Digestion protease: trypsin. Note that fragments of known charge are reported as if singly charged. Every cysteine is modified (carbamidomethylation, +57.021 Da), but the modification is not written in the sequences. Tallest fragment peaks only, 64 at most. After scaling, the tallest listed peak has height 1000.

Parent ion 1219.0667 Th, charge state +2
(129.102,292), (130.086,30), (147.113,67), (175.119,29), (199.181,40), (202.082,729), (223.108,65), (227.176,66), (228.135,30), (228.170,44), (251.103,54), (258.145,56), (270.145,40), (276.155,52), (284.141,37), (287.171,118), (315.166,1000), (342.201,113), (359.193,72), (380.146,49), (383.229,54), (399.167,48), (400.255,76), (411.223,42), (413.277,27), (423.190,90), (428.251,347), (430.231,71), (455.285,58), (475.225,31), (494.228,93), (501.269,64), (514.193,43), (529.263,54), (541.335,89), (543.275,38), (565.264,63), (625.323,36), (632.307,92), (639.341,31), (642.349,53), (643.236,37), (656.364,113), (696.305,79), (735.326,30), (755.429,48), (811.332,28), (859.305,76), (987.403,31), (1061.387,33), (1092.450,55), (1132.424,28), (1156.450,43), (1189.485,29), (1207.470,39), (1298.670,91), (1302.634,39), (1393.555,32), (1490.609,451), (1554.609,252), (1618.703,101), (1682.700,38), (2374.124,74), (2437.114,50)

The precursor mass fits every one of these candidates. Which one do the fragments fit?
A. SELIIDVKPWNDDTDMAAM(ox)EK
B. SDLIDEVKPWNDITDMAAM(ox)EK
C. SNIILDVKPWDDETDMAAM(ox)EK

Answer C: SNIILDVKPWDDETDMAAM(ox)EK. b and y ion matches: 7 for A, 7 for B and 16 for C.

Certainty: very strong
Marked peaks: 147.113 [y1], 276.155 [y2], 423.190 [y3], 494.228 [y4], 565.264 [y5], 696.305 [y6], 811.332 [y7], 1156.450 [y10], 1554.609 [y13], 1682.700 [y14], 202.082 [b2], 315.166 [b3], 428.251 [b4], 541.335 [b5], 656.364 [b6], 755.429 [b7], 129.102 [y1-H2O], 130.086 [y1-NH3], 258.145 [y2-H2O], 359.193 [y3-CH4SO], 430.231 [y4-CH4SO], 501.269 [y5-CH4SO], 632.307 [y6-CH4SO], 1092.450 [y10-CH4SO], 1207.470 [y11-CH4SO], 1393.555 [y12-CH4SO], 1490.609 [y13-CH4SO], 1618.703 [y14-CH4SO], 411.223 [b4-NH3], 639.341 [b6-NH3], 287.171 [a3], 400.255 [a4], 2437.114 [p], 199.181 [int II-CO], 227.176 [int II], 228.135 [int NI], 228.170 [int VK], 284.141 [int PW], 342.201 [int ILD], 399.167 [int PWD], 455.285 [int IILD], 514.193 [int PWDD], 643.236 [int PWDDE]